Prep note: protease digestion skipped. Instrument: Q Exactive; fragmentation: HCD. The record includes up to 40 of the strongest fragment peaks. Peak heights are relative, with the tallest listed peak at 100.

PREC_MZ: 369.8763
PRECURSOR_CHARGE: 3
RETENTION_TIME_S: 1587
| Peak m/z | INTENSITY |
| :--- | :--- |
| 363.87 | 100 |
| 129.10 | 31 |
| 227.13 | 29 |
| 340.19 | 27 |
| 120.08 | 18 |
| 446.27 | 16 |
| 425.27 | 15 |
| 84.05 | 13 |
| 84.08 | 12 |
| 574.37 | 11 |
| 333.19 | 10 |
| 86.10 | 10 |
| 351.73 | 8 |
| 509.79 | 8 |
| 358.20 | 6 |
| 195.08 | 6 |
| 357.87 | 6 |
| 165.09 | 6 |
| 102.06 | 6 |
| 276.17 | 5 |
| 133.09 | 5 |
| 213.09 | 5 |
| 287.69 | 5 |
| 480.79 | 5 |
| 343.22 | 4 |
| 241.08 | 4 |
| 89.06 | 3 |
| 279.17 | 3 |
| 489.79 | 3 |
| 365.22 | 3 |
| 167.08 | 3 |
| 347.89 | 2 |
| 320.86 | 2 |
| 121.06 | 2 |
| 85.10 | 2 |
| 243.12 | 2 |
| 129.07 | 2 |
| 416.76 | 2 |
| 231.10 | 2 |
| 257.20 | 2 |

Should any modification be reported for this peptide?
Nope.

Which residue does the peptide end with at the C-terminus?
Alanine (A).

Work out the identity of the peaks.
333.19 (y3) | 446.27 (y4) | 574.37 (y5) | 287.69 (y5++) | 351.73 (y6++) | 425.27 (y7++) | 489.79 (y8++) | 509.79 (b8++) | 279.17 (y5-NH3++) | 343.22 (y6-NH3++) | 416.76 (y7-NH3++) | 480.79 (y8-H2O++) | 241.08 (b2-H2O) | 102.06 (a1) | 231.10 (a2) | 363.87 (prec-H2O+++) | 257.20 (KK internal) | 276.17 (FK internal) | 84.05 (imm E-H2O) | 84.08 (imm K-NH3) | 86.10 (imm L/I) | 120.08 (imm F)

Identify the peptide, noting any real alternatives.
* EEFKKIRSA (high, 99%)

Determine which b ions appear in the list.
b8.